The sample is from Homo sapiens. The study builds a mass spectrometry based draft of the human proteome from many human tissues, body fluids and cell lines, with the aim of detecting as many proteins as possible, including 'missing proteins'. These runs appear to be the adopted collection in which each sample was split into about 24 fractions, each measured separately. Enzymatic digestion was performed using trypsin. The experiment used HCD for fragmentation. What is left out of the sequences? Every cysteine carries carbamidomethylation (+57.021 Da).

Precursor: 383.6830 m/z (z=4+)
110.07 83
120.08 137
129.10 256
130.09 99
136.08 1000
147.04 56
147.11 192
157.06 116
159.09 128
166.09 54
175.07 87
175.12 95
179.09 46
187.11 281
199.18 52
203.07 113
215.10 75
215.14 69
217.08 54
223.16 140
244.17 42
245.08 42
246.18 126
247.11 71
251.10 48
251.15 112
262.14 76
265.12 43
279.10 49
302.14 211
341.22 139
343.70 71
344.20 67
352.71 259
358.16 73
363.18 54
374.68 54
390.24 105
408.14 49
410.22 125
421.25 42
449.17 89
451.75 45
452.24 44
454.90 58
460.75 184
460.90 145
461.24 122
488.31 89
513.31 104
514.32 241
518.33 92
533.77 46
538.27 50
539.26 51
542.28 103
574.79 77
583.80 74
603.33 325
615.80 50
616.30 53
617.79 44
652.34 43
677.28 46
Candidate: SDVM(ox)YTDWKKDK [confident]
Molecular formula: C67H102N16O23S; Cleavages seen: 10 of 11; Organism: Homo sapiens
Matched peaks: 129.10 y1-H2O, 130.09 y1-NH3, 136.08 Imm-Y, 147.11 y1, 159.09 Imm-W, 175.07 a2, 187.11 y3-NH3^2, 203.07 b2, 215.10 int(DV), 217.08 int(TD), 247.11 int(VM(ox)), 251.15 y4-NH3^2, 262.14 y2, 265.12 int(YT), 302.14 b3, 343.70 y5-H2O^2, 344.20 y5-NH3^2, 352.71 y5^2, 390.24 y3, 410.22 y6^2, 449.17 b4, 451.75 y7-H2O^2, 452.24 y7-NH3^2, 460.75 y7^2, 518.33 y4, 533.77 y8-NH3^2, 542.28 y8^2